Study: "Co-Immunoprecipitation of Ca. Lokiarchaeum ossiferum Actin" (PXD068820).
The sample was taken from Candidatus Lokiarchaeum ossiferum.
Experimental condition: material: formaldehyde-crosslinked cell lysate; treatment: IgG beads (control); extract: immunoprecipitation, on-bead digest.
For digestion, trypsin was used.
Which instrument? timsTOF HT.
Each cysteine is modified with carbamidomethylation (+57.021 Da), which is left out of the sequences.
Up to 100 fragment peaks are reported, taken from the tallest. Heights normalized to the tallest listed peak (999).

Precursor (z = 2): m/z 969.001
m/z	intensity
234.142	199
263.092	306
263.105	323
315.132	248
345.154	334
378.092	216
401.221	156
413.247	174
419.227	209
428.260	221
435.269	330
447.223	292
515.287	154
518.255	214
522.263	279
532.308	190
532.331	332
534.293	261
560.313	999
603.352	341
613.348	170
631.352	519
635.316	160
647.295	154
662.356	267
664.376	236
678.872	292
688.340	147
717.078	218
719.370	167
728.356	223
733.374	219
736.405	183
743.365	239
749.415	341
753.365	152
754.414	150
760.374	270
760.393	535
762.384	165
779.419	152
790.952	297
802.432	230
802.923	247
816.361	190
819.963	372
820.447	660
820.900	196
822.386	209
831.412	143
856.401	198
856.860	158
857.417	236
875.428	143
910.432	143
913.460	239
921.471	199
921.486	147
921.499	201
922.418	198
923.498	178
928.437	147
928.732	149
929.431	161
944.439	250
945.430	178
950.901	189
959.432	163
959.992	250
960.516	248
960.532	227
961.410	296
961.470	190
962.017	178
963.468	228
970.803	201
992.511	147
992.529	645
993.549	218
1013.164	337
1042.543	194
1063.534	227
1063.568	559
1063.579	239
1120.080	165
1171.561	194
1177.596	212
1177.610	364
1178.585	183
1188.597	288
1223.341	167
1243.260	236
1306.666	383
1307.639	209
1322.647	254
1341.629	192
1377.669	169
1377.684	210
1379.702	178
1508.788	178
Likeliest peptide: FDALLAENAATASDILSSK - high, 99%
Modifications: none | Molecular formula: C84H137N21O31 | Monoisotopic mass: 1935.9789 Da | Explained intensity: 34% | Bonds covered: 12 of 18 | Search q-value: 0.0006 | Protein's organism: Candidatus Lokiarchaeum | Measured neutral mass: 1935.987 Da | Residues whose order the peaks leave open: F1-D2, S13-S17, S18-K19
Fragment ions:
y2 234.142
y7 749.415
y8 820.447
y9 921.486
y10 992.529
y11 1063.568
y12 1177.610
y13 1306.666
y14 1377.684
y16^2+ 802.432
b2 263.105
b4 447.223
b5 560.313
b6 631.352
b7 760.393
b12 1188.597
b6-H2O 613.348
b8-NH3 857.417
b9-NH3 928.437
b12-NH3 1171.561
a6 603.352
precursor-H2O^2+ 959.992
internal-AEN 315.132